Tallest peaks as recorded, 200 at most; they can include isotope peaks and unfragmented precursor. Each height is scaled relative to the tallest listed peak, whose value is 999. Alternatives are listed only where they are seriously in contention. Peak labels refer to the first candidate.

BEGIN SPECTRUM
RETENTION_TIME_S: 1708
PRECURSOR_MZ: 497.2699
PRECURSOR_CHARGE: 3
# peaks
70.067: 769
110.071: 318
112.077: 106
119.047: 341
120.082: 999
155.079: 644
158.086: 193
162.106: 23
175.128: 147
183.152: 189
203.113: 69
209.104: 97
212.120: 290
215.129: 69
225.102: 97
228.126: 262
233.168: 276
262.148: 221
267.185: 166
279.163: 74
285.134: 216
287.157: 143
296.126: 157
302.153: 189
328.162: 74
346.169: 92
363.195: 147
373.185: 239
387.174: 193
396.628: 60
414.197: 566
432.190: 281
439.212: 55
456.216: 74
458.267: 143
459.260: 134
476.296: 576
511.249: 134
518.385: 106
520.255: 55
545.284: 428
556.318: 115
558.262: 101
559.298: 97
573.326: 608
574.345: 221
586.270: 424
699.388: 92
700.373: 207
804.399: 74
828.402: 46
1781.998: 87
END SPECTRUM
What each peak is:
mz,ion
262.148,y2
363.195,y3
476.296,y4
573.326,y5
285.134,b2
432.190,b3
545.284,b4
699.388,b6
158.086,y1-NH3
346.169,y3-NH3
458.267,y4-H2O
459.260,y4-NH3
556.318,y5-NH3
414.197,b3-H2O
828.402,b7-H2O
155.079,int. PG
302.153,int. PGF
373.185,int. PGFA
70.067,immonium P
110.071,immonium H
120.082,immonium F
Best match: HFFIPGFAPLTSR (confident, 99%)
Mods: none; Explained intensity: 61%; Protein match: Tubulin beta chain (LOC410559, A0A7M7MTG4); Observed mass: 1488.788 Da; Peptide ends: one end was not made by the enzyme

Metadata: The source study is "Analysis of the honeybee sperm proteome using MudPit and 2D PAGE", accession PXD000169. The biological source of the sample is Apis mellifera. Proteins were cut into peptides with trypsin.